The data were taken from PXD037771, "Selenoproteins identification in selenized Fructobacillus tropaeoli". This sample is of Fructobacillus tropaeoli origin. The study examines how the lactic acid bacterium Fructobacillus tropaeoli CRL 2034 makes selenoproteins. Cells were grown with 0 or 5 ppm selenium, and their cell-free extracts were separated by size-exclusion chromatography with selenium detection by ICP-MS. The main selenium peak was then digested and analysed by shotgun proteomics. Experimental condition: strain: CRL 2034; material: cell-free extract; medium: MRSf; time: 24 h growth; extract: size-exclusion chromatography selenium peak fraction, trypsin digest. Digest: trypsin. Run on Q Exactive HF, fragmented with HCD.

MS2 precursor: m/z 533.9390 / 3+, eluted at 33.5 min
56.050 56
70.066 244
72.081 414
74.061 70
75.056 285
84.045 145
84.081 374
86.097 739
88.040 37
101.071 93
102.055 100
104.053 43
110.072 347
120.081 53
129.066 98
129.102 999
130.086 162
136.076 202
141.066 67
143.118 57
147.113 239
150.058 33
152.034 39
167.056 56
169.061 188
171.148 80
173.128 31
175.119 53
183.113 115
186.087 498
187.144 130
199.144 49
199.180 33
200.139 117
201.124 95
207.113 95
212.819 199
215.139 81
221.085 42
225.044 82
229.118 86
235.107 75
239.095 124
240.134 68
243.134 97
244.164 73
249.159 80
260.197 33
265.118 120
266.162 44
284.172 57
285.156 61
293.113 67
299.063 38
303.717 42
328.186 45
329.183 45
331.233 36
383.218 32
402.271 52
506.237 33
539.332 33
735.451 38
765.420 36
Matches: {"AKEYLDDPEHAALK": "very high, 99%"}
PTMs: none | Chemical formula: C71H110N18O24 | Theoretical neutral mass: 1598.7940 Da | Mass error: +0.7 ppm | Intensity explained: 51% | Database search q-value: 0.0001 | Protein: Protein RecA (recA, A0A3F3H6V3) | Position in protein: 314-327 | Taxon: Fructobacillus tropaeoli
Peaks accounted for:
56.050 56 unknown
70.066 244 Imm-P
72.081 414 unknown
74.061 70 y1²⁺
75.056 285 unknown
84.045 145 Imm-E-H2O
84.081 374 Imm-K-NH3
86.097 739 Imm-L/I
88.040 37 Imm-D
101.071 93 unknown
102.055 100 Imm-E
104.053 43 unknown
110.072 347 Imm-H
120.081 53 unknown
129.066 98 unknown
129.102 999 y1-H2O
130.086 162 y1-NH3
136.076 202 Imm-Y
141.066 67 unknown
143.118 57 unknown
147.113 239 y1
150.058 33 unknown
152.034 39 unknown
167.056 56 unknown
169.061 188 unknown
171.148 80 unknown
173.128 31 unknown
175.119 53 unknown
183.113 115 b2-NH3
186.087 498 unknown
187.144 130 unknown
199.144 49 unknown
199.180 33 unknown
200.139 117 b2
201.124 95 unknown
207.113 95 unknown
212.819 199 unknown
215.139 81 unknown
221.085 42 unknown
225.044 82 unknown
229.118 86 unknown
235.107 75 unknown
239.095 124 unknown
240.134 68 unknown
243.134 97 unknown
244.164 73 unknown
249.159 80 unknown
260.197 33 y2
265.118 120 unknown
266.162 44 unknown
284.172 57 unknown
285.156 61 unknown
293.113 67 unknown
299.063 38 unknown
303.717 42 unknown
328.186 45 unknown
329.183 45 b3
331.233 36 y3
383.218 32 y7²⁺
402.271 52 y4
506.237 33 internal-PEHAA
539.332 33 y5
735.451 38 unknown
765.420 36 y7